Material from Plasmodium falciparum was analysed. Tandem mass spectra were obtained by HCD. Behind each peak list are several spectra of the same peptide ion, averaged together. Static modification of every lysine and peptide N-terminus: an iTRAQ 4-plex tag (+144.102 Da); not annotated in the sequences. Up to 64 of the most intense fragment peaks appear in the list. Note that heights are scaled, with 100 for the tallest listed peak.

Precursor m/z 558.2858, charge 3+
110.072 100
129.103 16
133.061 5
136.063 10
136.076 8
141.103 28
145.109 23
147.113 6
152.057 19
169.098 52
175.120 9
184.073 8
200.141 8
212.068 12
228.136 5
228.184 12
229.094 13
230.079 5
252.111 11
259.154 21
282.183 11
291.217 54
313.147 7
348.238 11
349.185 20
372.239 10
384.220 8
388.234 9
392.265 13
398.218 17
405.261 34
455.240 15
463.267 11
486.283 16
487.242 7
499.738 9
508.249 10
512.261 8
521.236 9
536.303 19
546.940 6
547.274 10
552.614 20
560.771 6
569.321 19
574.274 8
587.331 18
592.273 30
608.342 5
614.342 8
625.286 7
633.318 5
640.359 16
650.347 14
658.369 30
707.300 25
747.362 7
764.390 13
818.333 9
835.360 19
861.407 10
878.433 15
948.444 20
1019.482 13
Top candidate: NINTAHNNNMNK - confident
PTMs: only the fixed ones | Share of listed intensity explained: 55% | Bonds covered: 11 of 11 | Order not fixed by the main ion series: none
Fragment matches: immonium H at 110.072 | y1+ at 291.217 | y2+ at 405.261 | b5+ at 658.369 | intact tag at 145.109 | b1+ at 259.154 | p-NH3+++ at 552.614 | y3+ at 536.303 | b4-H2O+ at 569.321 | b4+ at 587.331 | b6++ at 398.218 | b3+ at 486.283 | b5-H2O+ at 640.359 | b7++ at 455.240 | y6+ at 878.433 | y4+ at 650.347 | y5+ at 764.390 | int NN at 229.094 | int HN at 252.111 | b2+ at 372.239 | y7++ at 508.249 | y6-NH3+ at 861.407 | y2-NH3+ at 388.234 | y7-NH3++ at 499.738 | b8++ at 512.261 | int IN-CO at 200.141 | y5-NH3+ at 747.362 | b9-NH3++ at 560.771 | int IN at 228.136 | y4-NH3+ at 633.318